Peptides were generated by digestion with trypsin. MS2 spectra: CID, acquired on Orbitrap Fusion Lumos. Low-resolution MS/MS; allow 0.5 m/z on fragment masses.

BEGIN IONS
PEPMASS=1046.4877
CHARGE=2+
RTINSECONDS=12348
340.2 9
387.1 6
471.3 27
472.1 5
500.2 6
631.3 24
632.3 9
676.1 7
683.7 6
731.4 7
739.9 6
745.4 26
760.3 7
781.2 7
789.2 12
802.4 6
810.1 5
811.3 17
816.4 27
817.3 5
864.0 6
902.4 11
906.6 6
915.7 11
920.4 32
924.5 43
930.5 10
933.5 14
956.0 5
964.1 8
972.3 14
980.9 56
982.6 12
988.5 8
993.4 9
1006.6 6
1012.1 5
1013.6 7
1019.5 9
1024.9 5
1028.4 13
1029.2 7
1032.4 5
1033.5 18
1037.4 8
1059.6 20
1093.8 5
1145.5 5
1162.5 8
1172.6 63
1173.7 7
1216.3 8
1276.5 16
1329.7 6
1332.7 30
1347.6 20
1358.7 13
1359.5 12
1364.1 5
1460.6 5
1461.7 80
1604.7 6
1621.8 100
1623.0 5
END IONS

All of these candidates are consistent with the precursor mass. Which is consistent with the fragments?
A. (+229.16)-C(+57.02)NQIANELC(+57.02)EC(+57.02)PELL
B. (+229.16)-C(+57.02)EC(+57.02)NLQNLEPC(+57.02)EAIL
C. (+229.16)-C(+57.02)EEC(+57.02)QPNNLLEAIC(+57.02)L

It's A: (+229.16)-C(+57.02)NQIANELC(+57.02)EC(+57.02)PELL.

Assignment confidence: confident, 99%
Matched peaks:
| m/z | ion |
|---|---|
| 471.3 | y4+ |
| 631.3 | y5+ |
| 760.3 | y6+ |
| 920.4 | y7+ |
| 1033.5 | y8+ |
| 1162.5 | y9+ |
| 1276.5 | y10+ |
| 1347.6 | y11+ |
| 1460.6 | y12+ |
| 745.4 | b4+ |
| 816.4 | b5+ |
| 930.5 | b6+ |
| 1059.6 | b7+ |
| 1172.6 | b8+ |
| 1332.7 | b9+ |
| 1461.7 | b10+ |
| 1621.8 | b11+ |
| 1329.7 | y11-H2O+ |
| 1604.7 | b11-NH3+ |
| 902.4 | y7-H2O+ or a6+ |
| 1037.4 | parent-H2O++ |
| 472.1 | y4+ iso1 |
| 817.3 | b5+ iso1 |
| 1173.7 | b8+ iso1 |